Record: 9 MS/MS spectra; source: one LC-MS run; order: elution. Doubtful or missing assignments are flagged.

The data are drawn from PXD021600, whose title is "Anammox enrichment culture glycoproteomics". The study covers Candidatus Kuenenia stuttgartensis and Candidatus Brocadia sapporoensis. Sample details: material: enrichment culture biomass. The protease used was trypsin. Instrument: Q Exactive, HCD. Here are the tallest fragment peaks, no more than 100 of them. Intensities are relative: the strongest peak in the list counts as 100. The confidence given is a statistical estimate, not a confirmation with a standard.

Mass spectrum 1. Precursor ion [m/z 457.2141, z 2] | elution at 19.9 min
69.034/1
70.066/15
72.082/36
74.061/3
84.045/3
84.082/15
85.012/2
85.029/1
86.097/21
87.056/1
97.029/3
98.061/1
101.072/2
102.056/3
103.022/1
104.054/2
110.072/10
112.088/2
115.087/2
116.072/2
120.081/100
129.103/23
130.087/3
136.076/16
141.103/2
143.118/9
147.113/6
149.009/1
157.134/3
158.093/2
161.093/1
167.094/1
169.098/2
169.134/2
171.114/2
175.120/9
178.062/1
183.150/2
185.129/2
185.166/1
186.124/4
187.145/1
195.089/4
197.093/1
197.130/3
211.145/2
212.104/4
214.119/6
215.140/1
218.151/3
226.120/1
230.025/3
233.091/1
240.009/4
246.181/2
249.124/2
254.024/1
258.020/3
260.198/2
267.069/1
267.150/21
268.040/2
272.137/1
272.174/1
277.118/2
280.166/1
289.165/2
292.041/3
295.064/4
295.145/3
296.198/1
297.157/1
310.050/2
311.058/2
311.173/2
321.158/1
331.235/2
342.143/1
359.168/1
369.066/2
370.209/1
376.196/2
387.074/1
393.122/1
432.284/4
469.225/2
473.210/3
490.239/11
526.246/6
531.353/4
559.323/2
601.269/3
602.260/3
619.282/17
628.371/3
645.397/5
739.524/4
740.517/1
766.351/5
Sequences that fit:
1) FFENSNR: 0.99
Monoisotopic mass: 912.4090 Da
Precursor error: +5.1 ppm
Order not fixed by the main ion series: none
Labelled peaks:
175.120	y1 +R
289.165	y2 +N
376.196	y3 +S
490.239	y4 +N
619.282	y5 +E
766.351	y6 +F
295.145	b2 +FF
158.093	y1-NH3
272.137	y2-NH3
359.168	y3-NH3
473.210	y4-NH3
601.269	y5-H2O
602.260	y5-NH3
267.150	a2
84.045	immonium E-H2O
87.056	immonium N
102.056	immonium E
112.088	immonium R-NH3
120.081	immonium F

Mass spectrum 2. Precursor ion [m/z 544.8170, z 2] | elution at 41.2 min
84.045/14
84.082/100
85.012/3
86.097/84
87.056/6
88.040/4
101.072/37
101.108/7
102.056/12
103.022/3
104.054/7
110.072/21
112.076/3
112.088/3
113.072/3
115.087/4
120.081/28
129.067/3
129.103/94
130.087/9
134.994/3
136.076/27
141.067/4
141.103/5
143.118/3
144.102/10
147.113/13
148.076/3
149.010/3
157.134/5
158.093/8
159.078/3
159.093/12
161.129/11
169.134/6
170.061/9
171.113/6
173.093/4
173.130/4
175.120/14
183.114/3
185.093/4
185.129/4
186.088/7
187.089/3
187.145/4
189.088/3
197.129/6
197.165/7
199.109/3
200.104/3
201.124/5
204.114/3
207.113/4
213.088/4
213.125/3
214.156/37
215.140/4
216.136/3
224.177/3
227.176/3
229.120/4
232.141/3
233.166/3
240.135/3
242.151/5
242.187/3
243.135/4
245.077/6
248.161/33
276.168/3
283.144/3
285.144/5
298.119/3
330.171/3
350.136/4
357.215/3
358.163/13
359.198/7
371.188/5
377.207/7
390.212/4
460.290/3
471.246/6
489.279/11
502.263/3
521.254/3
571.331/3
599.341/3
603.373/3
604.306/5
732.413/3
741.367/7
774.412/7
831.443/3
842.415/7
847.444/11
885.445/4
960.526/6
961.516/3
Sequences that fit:
1) KLDELLESK(me): 0.35
2) KLDELLE(me)SK: 0.30
These differ only in where the modification sits.
Labelled peaks for the leading candidate:
161.129	y1 +K(me)
248.161	y2 +S
377.207	y3 +E
603.373	y5 +LL
732.413	y6 +E
847.444	y7 +D
960.526	y8 +L
242.187	b2 +KL
357.215	b3 +D
599.341	b5 +EL
143.118	y1-H2O
144.102	y1-NH3
359.198	y3-H2O
224.177	b2-H2O
101.108	a1
358.163	internal LDE
471.246	internal LDEL
84.045	immonium E-H2O
84.082	immonium K-NH3
86.097	immonium L/I
88.040	immonium D
102.056	immonium E

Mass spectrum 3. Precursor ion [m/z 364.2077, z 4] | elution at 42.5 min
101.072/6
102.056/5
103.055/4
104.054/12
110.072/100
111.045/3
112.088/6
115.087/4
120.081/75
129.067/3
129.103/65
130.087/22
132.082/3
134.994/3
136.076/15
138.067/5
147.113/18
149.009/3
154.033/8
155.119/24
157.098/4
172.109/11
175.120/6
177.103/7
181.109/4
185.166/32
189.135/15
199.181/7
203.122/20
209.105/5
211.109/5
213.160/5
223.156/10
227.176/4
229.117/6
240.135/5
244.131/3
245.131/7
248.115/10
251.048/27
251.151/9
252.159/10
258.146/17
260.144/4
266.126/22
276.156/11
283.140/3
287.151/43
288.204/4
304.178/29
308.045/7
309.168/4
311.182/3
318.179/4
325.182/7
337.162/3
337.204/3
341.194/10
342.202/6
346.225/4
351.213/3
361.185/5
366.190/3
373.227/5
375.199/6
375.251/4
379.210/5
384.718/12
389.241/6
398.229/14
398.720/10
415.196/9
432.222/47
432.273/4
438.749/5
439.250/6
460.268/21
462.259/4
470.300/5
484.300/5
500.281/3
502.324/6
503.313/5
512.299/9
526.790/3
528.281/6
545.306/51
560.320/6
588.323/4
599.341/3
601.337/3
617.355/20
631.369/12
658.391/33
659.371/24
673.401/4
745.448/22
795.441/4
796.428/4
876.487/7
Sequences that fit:
1) FRVGAGAHLLGGER(me): 0.75
2) FRVGAGAHLLGGE(me)R: 0.15
These differ only in where the modification sits.
Labelled peaks for the leading candidate:
189.135	y1 +R(me)
318.179	y2 +E
375.199	y3 +G
432.222	y4 +G
545.306	y5 +L
658.391	y6 +L
398.229	y7^2 +H
462.259	y9^2 +GA
304.178	b2 +FR
460.268	b4 +VG
588.323	b6 +AG
659.371	b7 +A
796.428	b8 +H
398.720	b8^2
172.109	y1-NH3
415.196	y4-NH3
528.281	y5-NH3
287.151	b2-NH3
375.251	a3
432.273	a4
631.369	a7
101.072	internal GA-CO
129.067	internal GA
129.103	internal VG-CO
157.098	internal VG
181.109	internal AH-CO
199.181	internal LL-CO
209.105	internal AH
223.156	internal HL-CO
227.176	internal LL
251.151	internal HL
266.126	internal GAH
337.162	internal AGAH
379.210	internal GAHL
102.056	immonium E
110.072	immonium H
112.088	immonium R-NH3
120.081	immonium F

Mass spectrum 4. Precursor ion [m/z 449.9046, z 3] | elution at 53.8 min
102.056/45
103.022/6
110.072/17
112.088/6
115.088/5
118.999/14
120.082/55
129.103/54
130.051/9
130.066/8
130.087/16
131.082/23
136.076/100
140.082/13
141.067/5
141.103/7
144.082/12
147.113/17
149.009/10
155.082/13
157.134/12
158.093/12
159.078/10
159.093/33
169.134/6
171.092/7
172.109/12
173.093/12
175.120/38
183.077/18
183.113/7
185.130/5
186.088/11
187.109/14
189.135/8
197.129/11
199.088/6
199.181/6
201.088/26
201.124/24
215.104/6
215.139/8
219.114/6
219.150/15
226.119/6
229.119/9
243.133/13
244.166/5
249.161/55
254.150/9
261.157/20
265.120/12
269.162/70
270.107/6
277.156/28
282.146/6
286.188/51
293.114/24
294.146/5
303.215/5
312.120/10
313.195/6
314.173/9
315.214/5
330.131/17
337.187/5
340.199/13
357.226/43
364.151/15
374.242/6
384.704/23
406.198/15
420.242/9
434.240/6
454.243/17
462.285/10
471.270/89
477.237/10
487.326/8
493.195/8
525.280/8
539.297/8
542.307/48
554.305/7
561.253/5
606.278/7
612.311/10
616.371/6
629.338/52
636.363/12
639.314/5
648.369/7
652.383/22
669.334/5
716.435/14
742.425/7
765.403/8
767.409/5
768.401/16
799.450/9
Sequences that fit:
1) LYEAELSANAPR(me): 0.85
Monoisotopic mass: 1346.6830 Da
Precursor error: +6.6 ppm
Order not fixed by the main ion series: L1-Y2
Labelled peaks:
189.135	y1 +R(me)
286.188	y2 +P
357.226	y3 +A
471.270	y4 +N
542.307	y5 +A
629.338	y6 +S
742.425	y7 +L
277.156	b2 +LY
406.198	b3 +E
477.237	b4 +A
606.278	b5 +E
172.109	y1-NH3
269.162	y2-NH3
340.199	y3-NH3
454.243	y4-NH3
525.280	y5-NH3
612.311	y6-NH3
249.161	a2
312.120	internal EAE-H2O
314.173	internal AEL
330.131	internal EAE
364.151	internal YEA
493.195	internal YEAE
102.056	immonium E
136.076	immonium Y

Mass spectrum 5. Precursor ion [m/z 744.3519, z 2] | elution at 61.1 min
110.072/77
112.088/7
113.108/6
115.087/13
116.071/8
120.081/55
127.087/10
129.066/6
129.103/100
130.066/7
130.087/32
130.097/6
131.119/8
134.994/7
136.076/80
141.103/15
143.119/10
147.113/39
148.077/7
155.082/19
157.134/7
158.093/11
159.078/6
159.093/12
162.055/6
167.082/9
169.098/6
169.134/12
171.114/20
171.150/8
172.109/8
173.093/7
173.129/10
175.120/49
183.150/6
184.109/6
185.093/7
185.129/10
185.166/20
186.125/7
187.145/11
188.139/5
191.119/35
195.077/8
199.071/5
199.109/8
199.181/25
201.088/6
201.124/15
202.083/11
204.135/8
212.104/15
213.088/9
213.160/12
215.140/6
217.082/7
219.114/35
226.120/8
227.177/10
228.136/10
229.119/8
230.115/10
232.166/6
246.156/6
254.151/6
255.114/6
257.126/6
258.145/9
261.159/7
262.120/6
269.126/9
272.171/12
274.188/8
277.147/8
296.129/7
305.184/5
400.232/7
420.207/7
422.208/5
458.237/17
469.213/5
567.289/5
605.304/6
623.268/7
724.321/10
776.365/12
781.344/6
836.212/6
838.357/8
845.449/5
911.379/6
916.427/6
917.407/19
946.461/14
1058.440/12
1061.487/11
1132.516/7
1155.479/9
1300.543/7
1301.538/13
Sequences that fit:
1) AFLPNGYTSEEMK selected as M+1: 0.75
Labelled peaks:
147.113	y1 +K
623.268	y5
724.321	y6 +T
1058.440	y9 +NGY
1155.479	y10 +P
219.114	b2 +AF
129.103	y1-H2O
130.087	y1-NH3
191.119	a2
269.126	internal PNG
120.081	immonium F
136.076	immonium Y

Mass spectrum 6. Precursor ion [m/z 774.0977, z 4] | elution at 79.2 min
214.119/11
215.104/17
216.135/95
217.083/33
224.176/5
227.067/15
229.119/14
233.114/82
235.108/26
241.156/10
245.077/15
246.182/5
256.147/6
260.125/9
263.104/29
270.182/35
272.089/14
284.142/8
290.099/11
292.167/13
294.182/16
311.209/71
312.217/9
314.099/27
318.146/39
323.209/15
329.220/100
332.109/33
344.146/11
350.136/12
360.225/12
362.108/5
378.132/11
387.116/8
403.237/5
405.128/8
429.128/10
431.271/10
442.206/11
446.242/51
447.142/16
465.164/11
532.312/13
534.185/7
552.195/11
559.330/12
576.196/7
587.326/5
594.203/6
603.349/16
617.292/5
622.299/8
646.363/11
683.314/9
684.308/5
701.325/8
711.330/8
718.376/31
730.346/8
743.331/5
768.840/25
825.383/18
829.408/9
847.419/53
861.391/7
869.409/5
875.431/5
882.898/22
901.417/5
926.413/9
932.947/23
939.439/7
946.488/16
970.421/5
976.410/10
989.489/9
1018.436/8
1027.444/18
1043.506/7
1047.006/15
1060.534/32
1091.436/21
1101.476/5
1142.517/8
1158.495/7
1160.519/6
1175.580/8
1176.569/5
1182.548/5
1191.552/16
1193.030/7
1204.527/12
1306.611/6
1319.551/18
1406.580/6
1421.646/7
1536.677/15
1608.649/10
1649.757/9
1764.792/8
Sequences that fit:
1) SKLPGYKPPKYEDMDDLDSSDFDSEDV selected as M+1: 0.90
Monoisotopic mass: 3091.3492 Da
Order not fixed by the main ion series: S1-K2, P4-Y6, K7-D15, S19-D21, F22-E25, D26-V27
Labelled peaks:
233.114	y2 +DV
216.135	b2 +SK
329.220	b3 +L
646.363	b6 +PGY
875.431	b15^2
932.947	b16^2 +D
622.299	b16^3
989.489	b17^2 +L
1047.006	b18^2 +D
1191.552	b21^2 +SSD
215.104	y2-H2O
344.146	y3-H2O
311.209	b3-H2O
1182.548	b21-H2O^2
272.089	internal DSS-H2O
290.099	internal DSS
314.099	internal DSE-H2O
318.146	internal PGY
323.209	internal KPP
332.109	internal DSE
350.136	internal SDF
378.132	internal DFD
405.128	internal DSSD
446.242	internal PGYK
465.164	internal SDFD
730.346	internal PPKYED

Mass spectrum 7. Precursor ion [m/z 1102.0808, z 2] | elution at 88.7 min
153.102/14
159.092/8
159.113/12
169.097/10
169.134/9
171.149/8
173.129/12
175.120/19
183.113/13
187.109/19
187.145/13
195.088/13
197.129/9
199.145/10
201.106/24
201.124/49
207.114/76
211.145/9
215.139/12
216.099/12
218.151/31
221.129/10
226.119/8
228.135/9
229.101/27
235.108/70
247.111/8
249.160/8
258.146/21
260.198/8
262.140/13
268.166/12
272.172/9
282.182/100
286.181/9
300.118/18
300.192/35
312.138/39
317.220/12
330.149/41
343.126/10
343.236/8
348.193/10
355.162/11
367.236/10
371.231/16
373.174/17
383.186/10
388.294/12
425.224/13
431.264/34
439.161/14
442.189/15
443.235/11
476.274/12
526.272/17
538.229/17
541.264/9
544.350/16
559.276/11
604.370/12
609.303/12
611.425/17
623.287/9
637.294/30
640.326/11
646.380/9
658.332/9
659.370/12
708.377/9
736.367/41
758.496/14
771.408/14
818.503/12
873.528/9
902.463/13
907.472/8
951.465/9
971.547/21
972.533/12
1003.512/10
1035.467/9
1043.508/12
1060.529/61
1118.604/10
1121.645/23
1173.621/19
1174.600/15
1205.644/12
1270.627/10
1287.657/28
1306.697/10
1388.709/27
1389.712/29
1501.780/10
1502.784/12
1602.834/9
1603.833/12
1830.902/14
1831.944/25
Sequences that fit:
1) LSVAPMTLTNLGTNEDINVAK selected as M+2: 0.95
Monoisotopic mass: 2200.1409 Da
Order not fixed by the main ion series: L1-S2, P5-M6, N14-E15, A20-K21
Labelled peaks:
218.151	y2 +AK
317.220	y3 +V
431.264	y4 +N
544.350	y5 +I
659.370	y6 +D
902.463	y8 +NE
1003.512	y9 +T
1060.529	y10 +G
1173.621	y11 +L
1287.657	y12 +N
1388.709	y13 +T
1501.780	y14 +L
1602.834	y15 +T
201.124	b2 +LS
300.192	b3 +V
371.231	b4 +A
1043.508	y10-NH3
1270.627	y12-NH3
183.113	b2-H2O
282.182	b3-H2O
173.129	a2
343.236	a4
258.146	internal SVA
268.166	internal VAP
312.138	internal PMT-H2O
330.149	internal PMT
443.235	internal PMTL
1389.712	y13 iso1
1502.784	y14 iso1
1603.833	y15 iso1

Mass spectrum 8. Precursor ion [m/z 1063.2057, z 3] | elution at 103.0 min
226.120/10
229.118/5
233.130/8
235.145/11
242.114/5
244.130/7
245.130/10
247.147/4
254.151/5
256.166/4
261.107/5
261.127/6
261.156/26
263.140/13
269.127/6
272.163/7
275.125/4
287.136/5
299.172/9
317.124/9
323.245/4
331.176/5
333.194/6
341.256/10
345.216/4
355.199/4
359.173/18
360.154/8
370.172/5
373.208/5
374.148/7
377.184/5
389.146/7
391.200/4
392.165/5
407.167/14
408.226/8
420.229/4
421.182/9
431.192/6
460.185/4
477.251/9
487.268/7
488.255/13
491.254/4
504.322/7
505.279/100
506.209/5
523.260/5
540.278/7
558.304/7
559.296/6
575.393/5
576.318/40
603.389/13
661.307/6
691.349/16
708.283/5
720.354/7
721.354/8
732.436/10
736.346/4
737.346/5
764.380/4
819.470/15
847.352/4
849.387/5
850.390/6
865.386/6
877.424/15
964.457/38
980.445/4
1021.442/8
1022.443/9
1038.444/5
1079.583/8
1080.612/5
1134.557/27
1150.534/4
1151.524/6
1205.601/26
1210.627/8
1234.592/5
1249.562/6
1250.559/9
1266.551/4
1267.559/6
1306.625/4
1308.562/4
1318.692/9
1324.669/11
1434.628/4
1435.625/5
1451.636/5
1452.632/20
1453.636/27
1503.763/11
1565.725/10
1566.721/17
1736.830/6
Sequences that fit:
1) KIVYVESPYMNW(ox)GVGQLAAVSWDAPFNK selected as M+2: 0.98
Monoisotopic mass: 3184.5692 Da
Order not fixed by the main ion series: K1-V3, P8-Y9, W12-V14, G15-Q16, A19-V20, N27-K28
Labelled peaks:
261.156	y2 +NK
408.226	y3 +F
505.279	y4 +P
576.318	y5 +A
691.349	y6 +D
877.424	y7 +W
964.457	y8 +S
1134.557	y10 +AV
1205.601	y11 +A
1318.692	y12 +L
1503.763	y14 +GQ
341.256	b3 +KIV
504.322	b4 +Y
603.389	b5 +V
732.436	b6 +E
819.470	b7 +S
1079.583	b9 +PY
1210.627	b10 +M
1324.669	b11 +N
244.130	y2-NH3
391.200	y3-NH3
487.268	y4-H2O
488.255	y4-NH3
559.296	y5-NH3
523.260	y9-H2O^2
323.245	b3-H2O
1566.721	b13-NH3
575.393	a5
229.118	internal VE
233.130	internal PY-CO
235.145	internal VY-CO
245.130	internal PF
256.166	internal LAA
261.127	internal PY
263.140	internal VY
299.172	internal GQL
317.124	internal NW(ox)
359.173	internal W(ox)GV
374.148	internal NW(ox)G
389.146	internal SWD
392.165	internal PYM
431.192	internal DAPF
460.185	internal SWDA
491.254	internal VYVE
506.209	internal PYMN
708.283	internal PYMNW(ox)

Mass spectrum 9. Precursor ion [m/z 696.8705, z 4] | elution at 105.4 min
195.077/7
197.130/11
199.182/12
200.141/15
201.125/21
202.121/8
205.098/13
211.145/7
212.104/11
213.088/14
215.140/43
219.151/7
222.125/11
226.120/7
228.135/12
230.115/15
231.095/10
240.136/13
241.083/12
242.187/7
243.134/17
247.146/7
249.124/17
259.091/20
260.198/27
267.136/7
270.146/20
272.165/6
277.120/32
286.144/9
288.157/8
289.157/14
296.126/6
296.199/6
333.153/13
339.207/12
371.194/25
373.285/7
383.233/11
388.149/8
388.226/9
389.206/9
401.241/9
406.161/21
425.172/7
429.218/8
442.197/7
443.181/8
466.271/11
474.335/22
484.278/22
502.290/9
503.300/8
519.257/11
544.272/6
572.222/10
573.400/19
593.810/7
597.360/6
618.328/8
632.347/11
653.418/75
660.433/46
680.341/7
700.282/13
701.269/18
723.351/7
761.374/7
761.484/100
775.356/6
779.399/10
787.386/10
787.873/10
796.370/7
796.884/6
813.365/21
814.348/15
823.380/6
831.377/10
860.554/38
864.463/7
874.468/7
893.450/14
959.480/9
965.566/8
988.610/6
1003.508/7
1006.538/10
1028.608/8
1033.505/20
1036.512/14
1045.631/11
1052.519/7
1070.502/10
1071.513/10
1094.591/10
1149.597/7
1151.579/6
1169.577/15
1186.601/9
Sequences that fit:
1) QTTEEELKQVFEEFGQVTSVTIIK selected as M+1: 0.99
Monoisotopic mass: 2782.4277 Da
Order not fixed by the main ion series: Q1-T2, T3-L7, F11-E13, I23-K24
Labelled peaks:
260.198	y2 +IK
373.285	y3 +I
474.335	y4 +T
573.400	y5 +V
660.433	y6 +S
761.484	y7 +T
860.554	y8 +V
988.610	y9 +Q
1045.631	y10 +G
230.115	b2 +QT
831.377	b7
959.480	b8 +K
544.272	b9^2 +Q
1186.601	b10 +V
593.810	b10^2
796.370	b13^2 +FEE
242.187	y2-H2O
1028.608	y10-NH3
212.104	b2-H2O
213.088	b2-NH3
442.197	b4-H2O
443.181	b4-NH3
572.222	b5-NH3
700.282	b6-H2O
701.269	b6-NH3
813.365	b7-H2O
814.348	b7-NH3
1070.502	b9-NH3
1169.577	b10-NH3
723.351	b12-NH3^2
787.386	b13-H2O^2
787.873	b13-NH3^2
202.121	a2
270.146	internal VTS-H2O
288.157	internal VTS
389.206	internal TSVT
401.241	internal SVTI
406.161	internal FEE
503.300	internal KQVF
1071.513	b9-NH3 iso1